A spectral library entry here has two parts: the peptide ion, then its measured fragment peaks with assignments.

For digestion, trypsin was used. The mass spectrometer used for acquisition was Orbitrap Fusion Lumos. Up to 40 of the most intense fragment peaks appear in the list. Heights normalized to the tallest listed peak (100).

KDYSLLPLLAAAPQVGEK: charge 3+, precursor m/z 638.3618
```
Mz 115.086 Int 4 = internal AA-CO
Mz 120.080 Int 4
Mz 129.101 Int 5 = y1-H2O
Mz 136.075 Int 3 = imm Y
Mz 143.081 Int 3 = internal AA
Mz 183.149 Int 8 = internal LP-CO
Mz 185.128 Int 3 = internal LA
Mz 199.179 Int 4
Mz 211.144 Int 9 = internal LP
Mz 226.119 Int 10 = b2-H2O
Mz 324.227 Int 4 = internal LLP
Mz 325.185 Int 7 = internal PQV
Mz 333.174 Int 8 = y3
Mz 378.175 Int 4
Mz 432.244 Int 12 = y4
Mz 458.214 Int 3
Mz 511.253 Int 5 = internal PQVGE
Mz 525.239 Int 7
Mz 543.281 Int 3 = y5-NH3
Mz 560.303 Int 4 = y5
Mz 582.288 Int 3
Mz 607.305 Int 11 = b5
Mz 610.313 Int 4
Mz 657.355 Int 100 = y6
Mz 692.392 Int 4 = a6
Mz 702.384 Int 6 = b6-H2O
Mz 720.392 Int 61 = b6
Mz 728.392 Int 29 = y7
Mz 799.430 Int 36 = y8
Mz 817.444 Int 23 = b7
Mz 865.420 Int 3
Mz 870.466 Int 38 = y9
Mz 902.526 Int 3
Mz 914.421 Int 14
Mz 930.527 Int 71 = b8
Mz 983.555 Int 14 = y10
Mz 1013.484 Int 6
Mz 1043.615 Int 21 = b9
Mz 1047.593 Int 4
Mz 1114.652 Int 7 = b10
```
Confidence: 0.99

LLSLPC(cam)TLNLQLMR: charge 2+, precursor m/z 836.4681
```
Mz 115.087 Int 1
Mz 136.075 Int 1
Mz 173.128 Int 3 = internal LS-CO
Mz 175.119 Int 3 = y1
Mz 199.180 Int 14 = a2
Mz 201.123 Int 3 = internal LS
Mz 215.138 Int 2 = internal TL
Mz 227.175 Int 17 = b2
Mz 230.095 Int 3 = internal PC(cam)-CO
Mz 243.134 Int 4
Mz 258.090 Int 5 = internal PC(cam)
Mz 268.128 Int 1
Mz 274.121 Int 3
Mz 296.196 Int 24 = b3-H2O
Mz 306.158 Int 2 = y2
Mz 314.207 Int 18 = b3
Mz 338.206 Int 2
Mz 356.218 Int 8
Mz 359.138 Int 3 = internal PC(cam)T
Mz 381.286 Int 2
Mz 409.281 Int 2 = b4-H2O
Mz 419.244 Int 3 = y3
Mz 437.186 Int 2
Mz 469.304 Int 2
Mz 547.302 Int 4 = y4
Mz 660.385 Int 3 = y5
Mz 699.346 Int 1 = internal PC(cam)TLNL
Mz 757.400 Int 1 = y6-NH3
Mz 774.427 Int 8 = y6
Mz 887.514 Int 8 = y7
Mz 940.488 Int 1
Mz 988.560 Int 14 = y8
Mz 1148.587 Int 12 = y9
Mz 1154.641 Int 2
Mz 1201.619 Int 2
Mz 1227.625 Int 2 = y10-H2O
Mz 1228.626 Int 4 = y10-NH3
Mz 1245.641 Int 100 = y10
Mz 1358.734 Int 1 = y11
Mz 1445.753 Int 9 = y12
```
Confidence: 0.99